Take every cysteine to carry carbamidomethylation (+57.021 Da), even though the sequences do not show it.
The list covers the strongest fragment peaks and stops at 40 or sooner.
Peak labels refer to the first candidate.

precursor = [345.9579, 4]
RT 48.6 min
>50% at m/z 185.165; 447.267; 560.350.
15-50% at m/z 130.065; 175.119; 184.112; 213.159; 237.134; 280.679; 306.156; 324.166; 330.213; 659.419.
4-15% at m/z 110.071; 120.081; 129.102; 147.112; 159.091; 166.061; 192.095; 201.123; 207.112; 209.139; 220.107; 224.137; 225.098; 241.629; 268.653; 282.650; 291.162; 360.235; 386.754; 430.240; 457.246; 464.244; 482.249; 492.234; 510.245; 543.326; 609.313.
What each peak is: 175.119 -> y1 +R, 360.235 -> y3 +GK, 447.267 -> y4 +S, 224.137 -> y4(2+), 560.350 -> y5 +L, 280.679 -> y5(2+), 659.419 -> y6 +V, 330.213 -> y6(2+), 386.754 -> y7(2+) +L, 237.134 -> b2 +VH, 324.166 -> b3 +S, 510.245 -> b4 +W, 609.313 -> b5 +V, 430.240 -> y4-17, 543.326 -> y5-17, 306.156 -> b3-18, 492.234 -> b4-18, 209.139 -> a2, 482.249 -> a4, 185.165 -> int VL-28, 201.123 -> int LS, 213.159 -> int VL, 225.098 -> int HS, 110.071 -> immonium H, 159.091 -> immonium W
Ranking:
1. VHSWVLVLSGKR [0.99]
Precursor mass error: -0.9 ppm
Protein: Dynein regulatory complex subunit 7 (DRC7, Q8IY82)
Taxon: Homo sapiens
Precursor neutral mass: 1379.802 Da
Residues the ladder does not order: V1-H2, G10-K11

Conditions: In terms of species, the sample is from Homo sapiens. Sample details: material: ejaculated spermatozoa. The proteins had been digested by trypsin. How were the ions fragmented? By HCD.